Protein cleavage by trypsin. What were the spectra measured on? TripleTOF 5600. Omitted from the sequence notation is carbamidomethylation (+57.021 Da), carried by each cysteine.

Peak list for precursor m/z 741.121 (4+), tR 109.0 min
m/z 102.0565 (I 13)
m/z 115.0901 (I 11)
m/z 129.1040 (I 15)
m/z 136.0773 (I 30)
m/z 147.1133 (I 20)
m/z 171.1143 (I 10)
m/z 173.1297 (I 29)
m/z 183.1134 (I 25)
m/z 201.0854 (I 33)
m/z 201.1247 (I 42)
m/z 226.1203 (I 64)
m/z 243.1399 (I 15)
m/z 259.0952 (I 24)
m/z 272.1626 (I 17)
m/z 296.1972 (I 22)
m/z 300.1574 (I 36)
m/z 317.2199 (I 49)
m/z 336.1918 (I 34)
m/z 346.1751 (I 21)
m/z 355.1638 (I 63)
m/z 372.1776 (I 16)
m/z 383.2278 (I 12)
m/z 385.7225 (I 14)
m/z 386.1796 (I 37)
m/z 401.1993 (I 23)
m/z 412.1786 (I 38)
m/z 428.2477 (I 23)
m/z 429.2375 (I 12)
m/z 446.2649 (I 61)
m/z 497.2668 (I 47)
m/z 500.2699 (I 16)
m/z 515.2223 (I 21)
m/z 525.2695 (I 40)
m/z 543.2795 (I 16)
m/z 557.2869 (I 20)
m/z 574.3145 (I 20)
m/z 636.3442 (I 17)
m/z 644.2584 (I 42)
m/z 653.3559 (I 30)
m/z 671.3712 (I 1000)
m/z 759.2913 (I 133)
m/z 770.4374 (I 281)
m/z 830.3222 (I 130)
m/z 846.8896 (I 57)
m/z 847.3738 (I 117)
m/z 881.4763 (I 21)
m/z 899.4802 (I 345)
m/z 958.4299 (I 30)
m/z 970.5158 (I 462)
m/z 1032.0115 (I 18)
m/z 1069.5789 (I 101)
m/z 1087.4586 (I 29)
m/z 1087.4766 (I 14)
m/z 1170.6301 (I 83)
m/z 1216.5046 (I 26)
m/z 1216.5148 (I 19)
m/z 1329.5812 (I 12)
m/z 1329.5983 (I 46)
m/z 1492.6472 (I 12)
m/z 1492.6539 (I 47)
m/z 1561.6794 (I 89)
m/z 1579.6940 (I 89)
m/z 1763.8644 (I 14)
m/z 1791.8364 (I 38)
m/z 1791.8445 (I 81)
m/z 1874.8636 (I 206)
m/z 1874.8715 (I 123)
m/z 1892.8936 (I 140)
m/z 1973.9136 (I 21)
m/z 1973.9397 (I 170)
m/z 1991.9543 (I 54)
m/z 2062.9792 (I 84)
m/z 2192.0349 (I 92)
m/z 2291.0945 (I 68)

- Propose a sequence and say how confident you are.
  RNDEEDAKEELYSLVTVAEVPQEGLK - near certain, 99%

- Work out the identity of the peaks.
  m/z 147.1133: y1
m/z 317.2199: y3
m/z 446.2649: y4
m/z 574.3145: y5
m/z 671.3712: y6
m/z 336.1918: y6^2
m/z 770.4374: y7
m/z 385.7225: y7^2
m/z 899.4802: y8
m/z 970.5158: y9
m/z 1069.5789: y10
m/z 1170.6301: y11
m/z 136.0773: b2^2
m/z 386.1796: b3
m/z 515.2223: b4
m/z 644.2584: b5
m/z 759.2913: b6
m/z 830.3222: b7
m/z 958.4299: b8
m/z 1087.4586: b9
m/z 1216.5046: b10
m/z 1329.5983: b11
m/z 1492.6539: b12
m/z 1579.6940: b13
m/z 846.8896: b14^2
m/z 1791.8364: b15
m/z 1892.8936: b16
m/z 1991.9543: b17
m/z 2062.9792: b18
m/z 1032.0115: b18^2
m/z 2192.0349: b19
m/z 2291.0945: b20
m/z 428.2477: y4-H2O
m/z 429.2375: y4-NH3
m/z 557.2869: y5-NH3
m/z 653.3559: y6-H2O
m/z 881.4763: y8-H2O
m/z 1561.6794: b13-H2O
m/z 1874.8715: b16-H2O
m/z 1973.9397: b17-H2O
m/z 171.1143: int. VA
m/z 173.1297: int. SL-CO
m/z 183.1134: int. SL-H2O
m/z 201.0854: int. AE
m/z 201.1247: int. SL
m/z 226.1203: int. PQ
m/z 272.1626: int. TVA
m/z 300.1574: int. VAE
m/z 355.1638: int. PQE
m/z 372.1776: int. EEL
m/z 401.1993: int. TVAE
m/z 500.2699: int. KEEL
m/z 525.2695: int. PQEGL

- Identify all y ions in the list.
  y1, y3, y4, y5, y6, y7, y8, y9, y10 and y11.

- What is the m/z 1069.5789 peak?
  m/z 1069.5789 is identified as y10, representing the last 10 residues (VAEVPQEGLK), charge 1+.

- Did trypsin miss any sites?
  Missed after R1 and K8; count 2.